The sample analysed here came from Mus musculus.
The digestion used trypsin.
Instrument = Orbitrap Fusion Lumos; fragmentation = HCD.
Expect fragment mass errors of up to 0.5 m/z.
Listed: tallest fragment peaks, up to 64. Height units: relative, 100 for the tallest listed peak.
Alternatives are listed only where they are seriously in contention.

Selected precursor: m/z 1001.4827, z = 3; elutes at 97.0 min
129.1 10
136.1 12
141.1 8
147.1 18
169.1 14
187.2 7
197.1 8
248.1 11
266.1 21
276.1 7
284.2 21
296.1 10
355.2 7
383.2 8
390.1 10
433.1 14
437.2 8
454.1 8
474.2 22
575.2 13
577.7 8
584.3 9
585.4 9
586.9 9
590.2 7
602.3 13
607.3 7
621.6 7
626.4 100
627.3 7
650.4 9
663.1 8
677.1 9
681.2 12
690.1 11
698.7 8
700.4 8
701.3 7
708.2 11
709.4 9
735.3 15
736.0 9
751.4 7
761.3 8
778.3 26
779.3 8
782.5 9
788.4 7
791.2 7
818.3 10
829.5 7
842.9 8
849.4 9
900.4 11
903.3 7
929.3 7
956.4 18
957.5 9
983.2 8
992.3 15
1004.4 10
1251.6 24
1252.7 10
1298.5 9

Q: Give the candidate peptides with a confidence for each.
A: GEM[+15.9949]KGSEPATYMPVSVAPPTPAWQPETK (0.85); GEMKGSEPATYM[+15.9949]PVSVAPPTPAWQPETK (0.10)
Localization is not certain.

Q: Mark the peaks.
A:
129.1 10 y1-H2O
136.1 12 immonium Y
141.1 8 ?
147.1 18 y1
169.1 14 b2-H2O
187.2 7 b2
197.1 8 ?
248.1 11 y2
266.1 21 ?
276.1 7 ?
284.2 21 ?
296.1 10 ?
355.2 7 ?
383.2 8 ?
390.1 10 ?
433.1 14 ?
437.2 8 ?
454.1 8 ?
474.2 22 y4
575.2 13 ?
577.7 8 y10(2+)
584.3 9 b11(2+) or y5-H2O
585.4 9 ?
586.9 9 ?
590.2 7 ?
602.3 13 y5
607.3 7 ?
621.6 7 ?
626.4 100 y11(2+)
627.3 7 ?
650.4 9 ?
663.1 8 ?
677.1 9 ?
681.2 12 ?
690.1 11 ?
698.7 8 ?
700.4 8 ?
701.3 7 ?
708.2 11 ?
709.4 9 ?
735.3 15 b7
736.0 9 ?
751.4 7 ?
761.3 8 ?
778.3 26 ?
779.3 8 ?
782.5 9 b15-H2O(2+)
788.4 7 y6
791.2 7 b15(2+)
818.3 10 ?
829.5 7 ?
842.9 8 ?
849.4 9 ?
900.4 11 ?
903.3 7 b9
929.3 7 ?
956.4 18 y8
957.5 9 y8 iso1
983.2 8 ?
992.3 15 ?
1004.4 10 b10
1251.6 24 y11
1252.7 10 y11 iso1
1298.5 9 b12

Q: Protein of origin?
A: La-related protein 1 (Larp1, Q6ZQ58), residues 259 to 286.

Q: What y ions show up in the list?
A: y1, y2, y4, y5, y6, y8, y10 and y11.

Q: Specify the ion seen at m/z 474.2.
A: mz=474.2; ion=y4; description=the last 4 residues (PETK), charge 1+

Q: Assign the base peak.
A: m/z 626.4 represents y11(2+), namely the last 11 residues (PPTPAWQPETK), charge 2+.